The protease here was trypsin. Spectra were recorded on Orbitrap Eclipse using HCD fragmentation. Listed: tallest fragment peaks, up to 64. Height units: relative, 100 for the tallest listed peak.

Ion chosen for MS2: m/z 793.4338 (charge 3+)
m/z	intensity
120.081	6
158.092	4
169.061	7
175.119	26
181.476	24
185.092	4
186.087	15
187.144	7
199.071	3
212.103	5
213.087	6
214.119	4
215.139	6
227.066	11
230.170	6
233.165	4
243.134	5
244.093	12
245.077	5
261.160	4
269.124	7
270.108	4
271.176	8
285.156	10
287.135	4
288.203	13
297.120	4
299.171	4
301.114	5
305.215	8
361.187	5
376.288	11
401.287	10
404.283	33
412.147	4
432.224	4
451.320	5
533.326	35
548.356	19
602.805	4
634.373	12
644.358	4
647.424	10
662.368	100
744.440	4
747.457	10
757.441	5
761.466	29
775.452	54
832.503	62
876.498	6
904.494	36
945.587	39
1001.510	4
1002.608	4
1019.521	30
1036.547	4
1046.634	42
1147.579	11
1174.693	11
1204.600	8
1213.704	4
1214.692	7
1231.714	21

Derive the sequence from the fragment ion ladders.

Converting the precursor at m/z 793.4338 (3+) to neutral mass gives 2377.280 Da.

y series, read from the C-terminus, beginning at water plus a proton (19.018):
y1 175.119: +156.101 = R
y2 288.203: +113.084 = L/I
y3 401.287: +113.084 = L/I
y4 548.356: +147.069 = F
y5 647.424: +99.068 = V
y6 761.466: +114.042 = N
y7 832.503: +71.037 = A
y8 945.587: +113.084 = L/I
y9 1046.634: +101.047 = T
y10 1174.693: +128.059 = Q
y11 1231.714: +57.021 = G
Delta mass, final y ion to intact peptide (MH+): 1146.57 = unidentified residues

The b series is read from the N-terminus and starts from a proton (1.007):
b1 404.283: +403.276 = V with the terminal +304.21
b2 533.326: +129.043 = E
b3 662.368: +129.042 = E
b4 775.452: +113.084 = L/I
b5 904.494: +129.042 = E
b6 1019.521: +115.027 = D
b7 1147.579: +128.058 = Q
b8 1204.600: +57.021 = G

Peptide: [TMTpro]-VEELEDQGQTLANVFILR | calculated mass: 2377.281 Da. Telling L from I takes more than these masses.

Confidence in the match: very strong, 99%
Matched peaks: b3 at 662.37, y7 at 832.50, b4 at 775.45, y9 at 1046.63, y8 at 945.59, b5 at 904.49, b2 at 533.33, b1 at 404.28, b6 at 1019.52, y6 at 761.47, y1 at 175.12, y11 at 1231.71, y4 at 548.36, QG internal at 186.09, y2 at 288.20, DQ internal at 244.09, a3 at 634.37, a1 at 376.29, b7 at 1147.58, ED-H2O internal at 227.07, y10 at 1174.69, y5 at 647.42, a4 at 747.46, ANV internal at 285.16, y3 at 401.29, y2-NH3 at 271.18, b8 at 1204.60, intact tag at 305.22, GQT-H2O internal at 269.12, TL-CO internal at 187.14, y11-NH3 at 1214.69, TL internal at 215.14, a5 at 876.50, imm. F at 120.08, NVF internal at 361.19, DQG internal at 301.11, b4-H2O at 757.44, ED internal at 245.08, EL internal at 243.13, ANVF internal at 432.22, y1-NH3 at 158.09, NV internal at 214.12, y6-NH3 at 744.44, b3-H2O at 644.36, b6-H2O at 1001.51, LAN internal at 299.17, GQT internal at 287.14, FI internal at 261.16, y11-H2O at 1213.70, FI-CO internal at 233.17